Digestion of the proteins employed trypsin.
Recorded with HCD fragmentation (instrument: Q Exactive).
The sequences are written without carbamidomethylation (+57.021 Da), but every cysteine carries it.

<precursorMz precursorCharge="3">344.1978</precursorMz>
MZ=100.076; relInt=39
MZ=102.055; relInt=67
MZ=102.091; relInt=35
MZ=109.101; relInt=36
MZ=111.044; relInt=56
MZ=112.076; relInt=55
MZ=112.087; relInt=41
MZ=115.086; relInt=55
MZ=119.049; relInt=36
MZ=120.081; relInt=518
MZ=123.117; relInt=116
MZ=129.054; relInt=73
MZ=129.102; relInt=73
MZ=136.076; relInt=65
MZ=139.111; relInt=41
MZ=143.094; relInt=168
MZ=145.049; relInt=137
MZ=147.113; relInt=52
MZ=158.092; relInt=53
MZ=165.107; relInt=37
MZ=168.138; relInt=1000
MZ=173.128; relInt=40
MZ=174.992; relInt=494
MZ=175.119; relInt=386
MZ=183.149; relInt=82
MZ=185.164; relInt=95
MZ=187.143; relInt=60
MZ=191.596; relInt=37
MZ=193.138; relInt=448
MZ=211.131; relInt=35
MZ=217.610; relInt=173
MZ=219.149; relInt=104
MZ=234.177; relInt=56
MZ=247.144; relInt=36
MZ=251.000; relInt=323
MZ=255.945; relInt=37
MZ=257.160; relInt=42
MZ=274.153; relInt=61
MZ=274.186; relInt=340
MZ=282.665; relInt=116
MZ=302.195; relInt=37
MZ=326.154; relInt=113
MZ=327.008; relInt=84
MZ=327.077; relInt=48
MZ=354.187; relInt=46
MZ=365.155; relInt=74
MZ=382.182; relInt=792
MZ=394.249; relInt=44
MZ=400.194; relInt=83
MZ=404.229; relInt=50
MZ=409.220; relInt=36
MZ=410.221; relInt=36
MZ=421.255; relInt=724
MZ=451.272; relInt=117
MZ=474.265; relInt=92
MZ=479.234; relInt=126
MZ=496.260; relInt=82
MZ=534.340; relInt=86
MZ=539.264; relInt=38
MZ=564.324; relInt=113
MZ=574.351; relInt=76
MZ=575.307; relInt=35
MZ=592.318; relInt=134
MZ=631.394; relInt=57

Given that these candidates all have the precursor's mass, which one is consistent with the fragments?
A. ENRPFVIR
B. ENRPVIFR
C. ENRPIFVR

ENRPIFVR, choice C. Ion matches (b and y): 6 for A, 6 for B and 9 for C.

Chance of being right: 99%
What each peak is:
102.055  a1
112.087  R-NH3 immonium
120.081  F immonium
158.092  y1-NH3
175.119  y1
191.596  b3-H2O^2+
211.131  y3^2+
219.149  internal-FV-CO
247.144  internal-FV
257.160  y2-NH3
274.186  y2
382.182  b3-H2O
394.249  y6^2+
400.194  b3
404.229  y3-NH3
421.255  y3
451.272  y7^2+
479.234  b4-H2O
534.340  y4
592.318  b5-H2O
631.394  y5